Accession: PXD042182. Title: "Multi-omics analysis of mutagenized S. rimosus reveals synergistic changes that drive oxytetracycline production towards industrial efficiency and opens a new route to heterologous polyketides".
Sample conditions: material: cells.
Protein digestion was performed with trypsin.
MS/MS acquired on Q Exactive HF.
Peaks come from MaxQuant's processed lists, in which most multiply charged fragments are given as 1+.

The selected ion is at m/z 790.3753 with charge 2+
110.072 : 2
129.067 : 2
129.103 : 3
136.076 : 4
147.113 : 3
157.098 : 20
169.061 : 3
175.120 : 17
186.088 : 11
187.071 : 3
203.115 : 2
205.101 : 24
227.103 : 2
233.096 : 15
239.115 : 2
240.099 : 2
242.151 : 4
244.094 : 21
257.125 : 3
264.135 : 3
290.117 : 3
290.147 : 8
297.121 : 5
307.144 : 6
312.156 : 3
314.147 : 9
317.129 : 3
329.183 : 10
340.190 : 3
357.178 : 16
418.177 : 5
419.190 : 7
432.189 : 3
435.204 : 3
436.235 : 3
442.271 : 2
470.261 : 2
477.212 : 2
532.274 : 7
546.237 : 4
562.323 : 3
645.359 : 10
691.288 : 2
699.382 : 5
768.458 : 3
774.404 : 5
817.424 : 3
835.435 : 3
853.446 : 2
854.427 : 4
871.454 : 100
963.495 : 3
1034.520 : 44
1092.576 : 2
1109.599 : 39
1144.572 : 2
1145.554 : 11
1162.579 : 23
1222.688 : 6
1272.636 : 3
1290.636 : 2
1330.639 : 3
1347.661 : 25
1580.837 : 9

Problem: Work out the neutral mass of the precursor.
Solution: Mass (neutral) 1578.736 Da, computed as (m/z − 1.00728) × 2.

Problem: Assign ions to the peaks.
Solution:
- Imm-Y, 136.076
- y1, 175.120
- internal GQ, 186.088
- a2, 205.101
- internal PE, 227.103
- b2, 233.096
- internal QQ, 257.125
- b3, 290.117
- y2, 290.147
- internal GQQ, 314.147
- internal MGQ, 317.129
- internal PEL, 340.190
- b4, 418.177
- y3, 419.190
- y7^2, 436.235
- internal GQQY, 477.212
- y4, 532.274
- b5, 546.237
- y5, 645.359
- b6-H2O, 691.288
- y6, 774.404
- y7-H2O, 853.446
- y7-NH3, 854.427
- y7, 871.454
- y8, 1034.520
- y9-H2O, 1144.572
- y9-NH3, 1145.554
- y9, 1162.579
- y10-H2O, 1272.636
- y10, 1290.636
- y11-NH3, 1330.639
- y11, 1347.661

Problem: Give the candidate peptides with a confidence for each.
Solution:
  TMGQQYPELLEDR | 0.99